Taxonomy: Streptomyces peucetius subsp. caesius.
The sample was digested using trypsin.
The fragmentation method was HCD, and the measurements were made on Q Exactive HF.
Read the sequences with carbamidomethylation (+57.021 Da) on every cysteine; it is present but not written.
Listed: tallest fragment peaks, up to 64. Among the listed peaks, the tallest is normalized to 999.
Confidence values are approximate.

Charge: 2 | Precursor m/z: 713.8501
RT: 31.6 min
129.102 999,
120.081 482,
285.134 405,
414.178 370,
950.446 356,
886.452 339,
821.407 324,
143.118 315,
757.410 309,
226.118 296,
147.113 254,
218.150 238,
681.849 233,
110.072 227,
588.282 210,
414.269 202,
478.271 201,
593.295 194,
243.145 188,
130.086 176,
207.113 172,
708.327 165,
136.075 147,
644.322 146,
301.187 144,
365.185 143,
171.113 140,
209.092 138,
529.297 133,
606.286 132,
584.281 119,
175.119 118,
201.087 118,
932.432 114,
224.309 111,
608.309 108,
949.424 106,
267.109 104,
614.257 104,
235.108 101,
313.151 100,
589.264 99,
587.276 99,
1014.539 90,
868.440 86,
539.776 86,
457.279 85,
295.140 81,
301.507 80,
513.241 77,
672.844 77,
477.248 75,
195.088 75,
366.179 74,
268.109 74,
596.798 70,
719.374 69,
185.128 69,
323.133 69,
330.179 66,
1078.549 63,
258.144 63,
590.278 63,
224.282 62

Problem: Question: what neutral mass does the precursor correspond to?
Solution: 1425.686 Da; that is (m/z − 1.00728) times 2.

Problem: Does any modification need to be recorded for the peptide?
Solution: Yes: oxidation on M10.

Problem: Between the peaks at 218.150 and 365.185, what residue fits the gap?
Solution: The two peaks differ by 147.035; this matches methionine (M) with oxidation, residue mass 147.035.

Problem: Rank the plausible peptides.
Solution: FSNKEIDDLM(+15.99)AK
Estimated confidence: 99%
Lower-ranked matches: -

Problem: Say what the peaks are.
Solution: 147.113: y1; 218.150: y2; 365.185: y3; 478.271: y4; 593.295: y5; 708.327: y6; 821.407: y7; 950.446: y8; 1078.549: y9; 539.776: y9^2; 596.798: y10^2; 235.108: b2; 477.248: b4; 606.286: b5; 719.374: b6; 949.424: b8; 129.102: y1-H2O; 130.086: y1-NH3; 301.187: y3-CH4SO; 414.269: y4-CH4SO; 529.297: y5-CH4SO; 644.322: y6-CH4SO; 757.410: y7-CH4SO; 886.452: y8-CH4SO; 932.432: y8-H2O; 588.282: b5-H2O; 589.264: b5-NH3; 207.113: a2; 681.849: precursor-CH4SO^2; 330.179: int(SNK); 120.081: imm F

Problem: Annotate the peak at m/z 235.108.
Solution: m/z 235.108: b2, the first 2 residues (FS), charge 1+.

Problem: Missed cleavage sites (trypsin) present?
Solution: Missed cleavages: 1; C-terminal to K4.

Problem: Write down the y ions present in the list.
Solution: y1, y2, y3, y4, y5, y6, y7, y8, y9 and y10.